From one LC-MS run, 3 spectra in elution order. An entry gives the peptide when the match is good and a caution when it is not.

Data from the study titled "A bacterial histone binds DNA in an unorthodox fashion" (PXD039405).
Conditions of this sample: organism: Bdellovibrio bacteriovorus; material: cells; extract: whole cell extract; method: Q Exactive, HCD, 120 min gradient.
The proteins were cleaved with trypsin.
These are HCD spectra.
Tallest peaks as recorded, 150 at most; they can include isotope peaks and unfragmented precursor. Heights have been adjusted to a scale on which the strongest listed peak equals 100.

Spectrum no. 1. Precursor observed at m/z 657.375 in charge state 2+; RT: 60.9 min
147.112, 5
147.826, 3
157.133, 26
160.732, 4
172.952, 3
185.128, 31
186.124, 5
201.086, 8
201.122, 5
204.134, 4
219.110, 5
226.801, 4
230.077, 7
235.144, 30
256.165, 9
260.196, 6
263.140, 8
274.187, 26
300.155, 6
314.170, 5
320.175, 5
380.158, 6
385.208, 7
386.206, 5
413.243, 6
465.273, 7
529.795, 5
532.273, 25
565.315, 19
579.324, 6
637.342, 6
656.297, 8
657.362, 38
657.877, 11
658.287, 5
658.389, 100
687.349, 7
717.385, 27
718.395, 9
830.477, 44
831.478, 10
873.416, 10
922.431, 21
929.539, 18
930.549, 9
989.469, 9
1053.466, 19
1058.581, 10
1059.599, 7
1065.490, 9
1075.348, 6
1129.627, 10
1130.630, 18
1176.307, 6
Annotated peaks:
147.112,y1 +K
532.273,y6
717.385,y7 +K[Carbamidomethyl]
830.477,y8 +I
929.539,y9 +V
465.273,y9²⁺
1058.581,y10 +E
529.795,y10²⁺
1129.627,y11 +A
565.315,y11²⁺
185.128,b2 +AL
256.165,b3 +A
385.208,b4 +E
201.122,y2-NH3
157.133,a2
201.086,int. AE
300.155,int. AEV
314.170,int. LAE
386.206,int. K[Carbamidomethyl]AE
718.395,y7 13C
831.478,y8 13C
930.549,y9 13C
Possible sequences:
1. ALAEVIK[Carbamidomethyl]AEGGAK (medium, 75%)
2. anything else (very low, 25%)

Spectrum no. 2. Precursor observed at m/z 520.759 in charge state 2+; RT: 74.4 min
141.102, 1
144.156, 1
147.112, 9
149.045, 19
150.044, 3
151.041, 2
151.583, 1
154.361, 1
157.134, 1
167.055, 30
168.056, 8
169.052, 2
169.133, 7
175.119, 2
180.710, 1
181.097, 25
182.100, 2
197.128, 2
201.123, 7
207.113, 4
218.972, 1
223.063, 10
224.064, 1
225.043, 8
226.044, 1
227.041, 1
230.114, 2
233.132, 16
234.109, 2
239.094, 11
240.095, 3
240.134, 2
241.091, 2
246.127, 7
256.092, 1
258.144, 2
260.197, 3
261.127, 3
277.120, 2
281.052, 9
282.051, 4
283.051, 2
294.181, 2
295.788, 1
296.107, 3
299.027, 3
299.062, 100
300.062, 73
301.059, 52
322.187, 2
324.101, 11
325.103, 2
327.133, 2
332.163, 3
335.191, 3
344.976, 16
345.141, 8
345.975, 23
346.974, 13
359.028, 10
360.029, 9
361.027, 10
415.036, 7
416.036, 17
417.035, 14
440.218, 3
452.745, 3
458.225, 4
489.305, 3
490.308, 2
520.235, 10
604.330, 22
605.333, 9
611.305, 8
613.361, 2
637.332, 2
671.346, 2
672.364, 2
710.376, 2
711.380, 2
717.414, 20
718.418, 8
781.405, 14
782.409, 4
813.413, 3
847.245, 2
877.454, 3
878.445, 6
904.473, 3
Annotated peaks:
147.112,y1 +K
260.197,y2 +L
489.305,y5 +SAA
604.330,y6 +N[Deamidated]
717.414,y7 +I
324.101,b2 +YC[Carbamidomethyl]
296.107,a2
325.103,b2 13C
490.308,y5 13C
605.333,y6 13C
718.418,y7 13C
Possible sequences:
1. YC[Carbamidomethyl]IN[Deamidated]SAALK (fairly high, 85%)
2. anything else (very low, 15%)

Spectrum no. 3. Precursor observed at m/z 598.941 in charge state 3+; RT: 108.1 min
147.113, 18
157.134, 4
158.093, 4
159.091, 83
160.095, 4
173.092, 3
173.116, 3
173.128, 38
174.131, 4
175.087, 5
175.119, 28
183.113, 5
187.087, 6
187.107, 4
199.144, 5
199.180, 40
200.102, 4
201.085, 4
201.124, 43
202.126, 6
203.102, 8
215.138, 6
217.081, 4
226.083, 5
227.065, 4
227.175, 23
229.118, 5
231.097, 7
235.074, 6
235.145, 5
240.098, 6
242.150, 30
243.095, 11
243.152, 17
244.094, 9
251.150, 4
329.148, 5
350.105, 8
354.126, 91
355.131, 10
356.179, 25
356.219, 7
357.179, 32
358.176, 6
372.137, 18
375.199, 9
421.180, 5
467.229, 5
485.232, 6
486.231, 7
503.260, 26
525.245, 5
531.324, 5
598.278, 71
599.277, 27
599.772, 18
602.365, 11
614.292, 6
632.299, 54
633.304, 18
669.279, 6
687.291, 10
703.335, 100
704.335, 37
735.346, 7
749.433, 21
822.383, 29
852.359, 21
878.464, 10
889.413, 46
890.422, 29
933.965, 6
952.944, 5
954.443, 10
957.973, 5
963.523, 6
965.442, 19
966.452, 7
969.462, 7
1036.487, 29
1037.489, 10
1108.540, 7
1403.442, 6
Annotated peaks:
175.119,y1 +R
375.199,y3 +AE
503.260,y4 +Q
632.299,y5 +E
703.335,y6 +A
889.413,y7 +W
1036.487,y8 +F
201.124,b2 +SI
687.291,b6
158.093,y1-NH3
358.176,y3-NH3
486.231,y4-NH3
614.292,y5-H2O
183.113,b2-H2O
669.279,b6-H2O
173.128,a2
173.092,int. EA-CO
200.102,int. QA
201.085,int. EA
242.150,int. IQ
244.094,int. QD
357.179,int. IQD
159.091,W immonium
160.095,W immonium 13C
174.131,a2 13C
202.126,b2 13C
633.304,y5 13C
704.335,y6 13C
890.422,y7 13C
1037.489,y8 13C
Possible sequences:
1. SIQDNEAFWAEQAER selected as M+1 (high, 99%)